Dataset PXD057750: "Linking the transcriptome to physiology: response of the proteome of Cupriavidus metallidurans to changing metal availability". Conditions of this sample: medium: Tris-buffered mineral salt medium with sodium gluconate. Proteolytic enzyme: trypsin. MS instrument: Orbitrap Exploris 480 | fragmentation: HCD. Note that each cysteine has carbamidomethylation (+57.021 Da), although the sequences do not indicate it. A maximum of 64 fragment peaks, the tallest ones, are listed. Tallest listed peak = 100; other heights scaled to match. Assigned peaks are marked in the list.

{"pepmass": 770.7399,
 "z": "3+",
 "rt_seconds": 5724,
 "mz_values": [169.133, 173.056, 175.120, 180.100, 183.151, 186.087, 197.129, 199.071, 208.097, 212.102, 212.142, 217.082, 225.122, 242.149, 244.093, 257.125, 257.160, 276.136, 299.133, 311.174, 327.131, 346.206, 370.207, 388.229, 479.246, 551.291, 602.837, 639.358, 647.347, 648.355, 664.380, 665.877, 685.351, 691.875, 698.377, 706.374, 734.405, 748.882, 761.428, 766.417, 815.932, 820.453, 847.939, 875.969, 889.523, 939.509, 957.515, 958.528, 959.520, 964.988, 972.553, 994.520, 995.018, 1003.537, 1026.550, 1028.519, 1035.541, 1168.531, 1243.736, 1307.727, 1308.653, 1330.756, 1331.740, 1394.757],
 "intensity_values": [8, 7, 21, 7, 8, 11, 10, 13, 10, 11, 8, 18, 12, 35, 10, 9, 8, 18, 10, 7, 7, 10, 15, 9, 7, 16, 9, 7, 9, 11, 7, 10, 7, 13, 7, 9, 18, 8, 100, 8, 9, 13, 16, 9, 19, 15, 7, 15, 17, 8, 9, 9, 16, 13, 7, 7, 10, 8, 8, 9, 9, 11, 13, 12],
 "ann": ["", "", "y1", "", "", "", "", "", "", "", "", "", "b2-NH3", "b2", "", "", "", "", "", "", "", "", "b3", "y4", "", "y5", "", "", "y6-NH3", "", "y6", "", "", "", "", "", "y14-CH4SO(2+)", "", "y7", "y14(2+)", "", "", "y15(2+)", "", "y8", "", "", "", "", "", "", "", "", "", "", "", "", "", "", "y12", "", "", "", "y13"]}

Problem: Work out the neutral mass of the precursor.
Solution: Applying (m/z − 1.00728) × 3 yields 2309.198 Da.

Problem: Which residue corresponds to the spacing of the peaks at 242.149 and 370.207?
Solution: Subtraction gives 128.058, which matches the residue mass of glutamine (Q) (128.059).

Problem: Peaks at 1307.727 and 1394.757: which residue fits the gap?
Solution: Gap: 87.030 | Match: serine (S) | Residue mass: 87.032

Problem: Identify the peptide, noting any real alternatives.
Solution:
1. LQQFVYHSGTLM[Oxidation]KPIYAAAR (0.99)

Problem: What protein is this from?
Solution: Fused malic enzyme oxidoreductase phosphotransacetylase (maeB1, Q1LIV8), residues 522 to 541.